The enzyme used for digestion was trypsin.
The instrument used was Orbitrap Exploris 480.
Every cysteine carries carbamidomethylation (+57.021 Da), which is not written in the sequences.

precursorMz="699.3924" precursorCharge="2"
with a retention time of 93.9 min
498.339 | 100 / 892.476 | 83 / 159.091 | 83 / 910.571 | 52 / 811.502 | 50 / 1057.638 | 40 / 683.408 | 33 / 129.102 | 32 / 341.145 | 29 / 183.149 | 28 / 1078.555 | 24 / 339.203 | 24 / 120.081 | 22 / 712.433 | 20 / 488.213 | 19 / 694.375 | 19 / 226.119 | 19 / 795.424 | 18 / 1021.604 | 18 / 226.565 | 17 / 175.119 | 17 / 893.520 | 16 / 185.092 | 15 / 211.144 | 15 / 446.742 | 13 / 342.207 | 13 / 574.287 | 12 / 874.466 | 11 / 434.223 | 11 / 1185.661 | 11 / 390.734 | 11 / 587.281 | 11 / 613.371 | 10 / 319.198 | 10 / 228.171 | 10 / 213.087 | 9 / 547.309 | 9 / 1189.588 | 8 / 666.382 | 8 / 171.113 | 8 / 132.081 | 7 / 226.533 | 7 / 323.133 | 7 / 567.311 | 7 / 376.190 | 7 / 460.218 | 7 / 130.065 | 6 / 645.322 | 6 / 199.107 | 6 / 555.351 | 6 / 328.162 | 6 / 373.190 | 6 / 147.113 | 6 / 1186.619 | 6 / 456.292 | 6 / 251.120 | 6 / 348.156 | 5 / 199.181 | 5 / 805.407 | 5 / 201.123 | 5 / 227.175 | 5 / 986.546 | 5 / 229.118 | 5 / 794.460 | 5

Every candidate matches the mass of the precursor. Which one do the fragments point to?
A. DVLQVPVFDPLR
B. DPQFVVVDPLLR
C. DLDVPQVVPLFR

B, namely DPQFVVVDPLLR. Matched b and y ions: 1 for A, 11 for B and 2 for C.

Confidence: 0.99
Fragment ions: y1 (175.12), y4 (498.34), y5 (613.37), y6 (712.43), y7 (811.50), y8 (910.57), y9 (1057.64), b2 (213.09), b3 (341.15), b4 (488.21), b5 (587.28), b3-H2O (323.13), a2 (185.09), a4 (460.22), PQF internal (373.19), F immonium (120.08)
Further peaks fit a co-eluting peptide: VKIDVQPLQWPTFLDATK/3 at m/z 700.39, with y1 (147.11), b2 (228.17), y3 (319.20), y4 (434.22), y5 (547.31), b5 (555.35), b6 (683.41), y6 (694.38), y7 (795.42), y8 (892.48), b9 (1021.60), y9 (1078.56)